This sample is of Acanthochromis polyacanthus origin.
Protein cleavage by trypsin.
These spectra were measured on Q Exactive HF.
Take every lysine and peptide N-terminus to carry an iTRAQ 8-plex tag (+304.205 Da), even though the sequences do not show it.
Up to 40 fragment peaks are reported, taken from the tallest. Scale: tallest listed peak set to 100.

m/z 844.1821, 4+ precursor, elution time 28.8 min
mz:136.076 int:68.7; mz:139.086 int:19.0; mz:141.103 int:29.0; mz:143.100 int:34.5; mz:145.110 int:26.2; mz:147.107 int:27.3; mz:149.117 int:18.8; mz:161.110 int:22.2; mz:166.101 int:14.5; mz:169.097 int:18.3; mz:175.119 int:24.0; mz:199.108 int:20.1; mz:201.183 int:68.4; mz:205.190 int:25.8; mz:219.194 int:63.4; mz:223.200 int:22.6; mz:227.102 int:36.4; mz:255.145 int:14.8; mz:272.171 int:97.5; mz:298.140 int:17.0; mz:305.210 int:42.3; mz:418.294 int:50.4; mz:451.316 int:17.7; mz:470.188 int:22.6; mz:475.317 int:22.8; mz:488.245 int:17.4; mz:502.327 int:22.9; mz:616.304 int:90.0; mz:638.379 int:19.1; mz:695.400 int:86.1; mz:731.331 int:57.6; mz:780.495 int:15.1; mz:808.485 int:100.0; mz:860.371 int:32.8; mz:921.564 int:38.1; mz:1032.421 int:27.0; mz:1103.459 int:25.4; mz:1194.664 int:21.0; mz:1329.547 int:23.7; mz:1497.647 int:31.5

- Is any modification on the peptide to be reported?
  Yes, it carries deamidation on N21.

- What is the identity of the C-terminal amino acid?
  Arginine (R).

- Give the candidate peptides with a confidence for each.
  LGYGLLSGEYSKPAPEAGDEN[+0.9840]GASEPR, probability 99%

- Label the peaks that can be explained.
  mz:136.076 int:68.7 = imm. Y; mz:139.086 int:19.0 = ?; mz:141.103 int:29.0 = int(PA-CO); mz:143.100 int:34.5 = ?; mz:145.110 int:26.2 = ?; mz:147.107 int:27.3 = ?; mz:149.117 int:18.8 = ?; mz:161.110 int:22.2 = ?; mz:166.101 int:14.5 = ?; mz:169.097 int:18.3 = int(PA); mz:175.119 int:24.0 = y1; mz:199.108 int:20.1 = int(PE-CO); mz:201.183 int:68.4 = ?; mz:205.190 int:25.8 = ?; mz:219.194 int:63.4 = ?; mz:223.200 int:22.6 = ?; mz:227.102 int:36.4 = int(PE); mz:255.145 int:14.8 = y2-NH3; mz:272.171 int:97.5 = y2; mz:298.140 int:17.0 = int(APE); mz:305.210 int:42.3 = tag ion; mz:418.294 int:50.4 = b1; mz:451.316 int:17.7 = ?; mz:470.188 int:22.6 = int(PEAGD); mz:475.317 int:22.8 = b2; mz:488.245 int:17.4 = y4; mz:502.327 int:22.9 = ?; mz:616.304 int:90.0 = y6; mz:638.379 int:19.1 = b3; mz:695.400 int:86.1 = b4; mz:731.331 int:57.6 = y7; mz:780.495 int:15.1 = a5; mz:808.485 int:100.0 = b5; mz:860.371 int:32.8 = y8; mz:921.564 int:38.1 = b6; mz:1032.421 int:27.0 = y10; mz:1103.459 int:25.4 = y11; mz:1194.664 int:21.0 = b9; mz:1329.547 int:23.7 = y13; mz:1497.647 int:31.5 = y15